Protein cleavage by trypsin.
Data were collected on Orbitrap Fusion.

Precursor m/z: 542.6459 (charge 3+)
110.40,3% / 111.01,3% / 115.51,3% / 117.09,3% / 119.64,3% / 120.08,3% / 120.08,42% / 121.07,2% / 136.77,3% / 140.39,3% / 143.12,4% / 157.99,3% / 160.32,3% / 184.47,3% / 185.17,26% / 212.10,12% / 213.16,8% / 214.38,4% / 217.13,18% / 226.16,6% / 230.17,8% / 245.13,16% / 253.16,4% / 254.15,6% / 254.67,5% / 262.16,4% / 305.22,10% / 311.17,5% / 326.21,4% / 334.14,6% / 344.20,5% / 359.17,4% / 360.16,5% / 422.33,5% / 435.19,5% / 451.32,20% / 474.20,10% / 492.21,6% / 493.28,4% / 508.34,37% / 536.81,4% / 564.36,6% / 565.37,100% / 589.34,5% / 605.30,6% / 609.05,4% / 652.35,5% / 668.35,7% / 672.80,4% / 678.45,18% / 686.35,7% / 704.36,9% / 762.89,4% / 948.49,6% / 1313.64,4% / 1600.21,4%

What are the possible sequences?
* VLGTAFDPFLGGK[+304.2071] (high)

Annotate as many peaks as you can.
451.32 = y1, 226.16 = y1^2+, 508.34 = y2, 254.67 = y2^2+, 565.37 = y3, 678.45 = y4, 213.16 = b2, 589.34 = b6, 704.36 = b7, 948.49 = b9, 686.35 = b7-H2O, 185.17 = a2, 217.13 = int PF-CO, 245.13 = int PF, 334.14 = int AFD, 360.16 = int FDP, 435.19 = int TAFD, 120.08 = imm F, 305.22 = whole tag

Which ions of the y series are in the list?
y1, y2, y3 and y4.

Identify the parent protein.
Heat shock protein 105 kDa (Hsph1, Q61699), residues 222 to 234.